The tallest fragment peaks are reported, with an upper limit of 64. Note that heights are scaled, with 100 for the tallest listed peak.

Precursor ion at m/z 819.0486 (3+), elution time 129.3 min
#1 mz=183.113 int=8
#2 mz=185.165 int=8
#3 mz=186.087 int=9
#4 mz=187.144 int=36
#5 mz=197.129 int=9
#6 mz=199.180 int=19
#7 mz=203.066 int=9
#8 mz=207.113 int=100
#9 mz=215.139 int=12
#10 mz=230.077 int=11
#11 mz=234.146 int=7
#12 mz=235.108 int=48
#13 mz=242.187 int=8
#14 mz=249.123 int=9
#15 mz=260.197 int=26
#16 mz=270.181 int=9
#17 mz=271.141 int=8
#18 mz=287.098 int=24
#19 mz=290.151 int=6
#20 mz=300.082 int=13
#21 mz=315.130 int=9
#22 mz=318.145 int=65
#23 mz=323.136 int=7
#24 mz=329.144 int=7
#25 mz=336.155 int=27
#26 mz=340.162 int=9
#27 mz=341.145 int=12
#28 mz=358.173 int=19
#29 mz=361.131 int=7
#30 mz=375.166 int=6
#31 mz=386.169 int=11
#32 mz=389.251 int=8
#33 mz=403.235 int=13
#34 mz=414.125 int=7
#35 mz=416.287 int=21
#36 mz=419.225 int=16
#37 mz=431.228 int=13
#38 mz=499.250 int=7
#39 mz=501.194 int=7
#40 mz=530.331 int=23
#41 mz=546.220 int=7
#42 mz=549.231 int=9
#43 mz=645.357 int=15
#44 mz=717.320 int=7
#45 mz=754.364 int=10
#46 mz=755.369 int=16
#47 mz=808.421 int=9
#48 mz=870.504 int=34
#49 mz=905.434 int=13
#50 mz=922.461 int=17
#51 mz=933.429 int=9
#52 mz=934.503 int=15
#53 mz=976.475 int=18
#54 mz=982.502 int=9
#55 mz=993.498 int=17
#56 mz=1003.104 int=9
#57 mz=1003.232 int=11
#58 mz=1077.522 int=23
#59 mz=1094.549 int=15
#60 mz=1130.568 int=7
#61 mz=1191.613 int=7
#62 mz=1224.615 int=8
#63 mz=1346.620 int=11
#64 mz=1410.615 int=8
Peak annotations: no ion series assigned
Candidate: unidentified
Observed mass: 2454.124 Da

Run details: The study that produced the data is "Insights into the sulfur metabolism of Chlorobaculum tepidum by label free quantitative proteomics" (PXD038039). Species of origin: Chlorobaculum tepidum TLS. The sample: material: whole cell lysate; time: 40 hours post incubation. Proteins were subjected to digestion with trypsin. Fragmentation | HCD.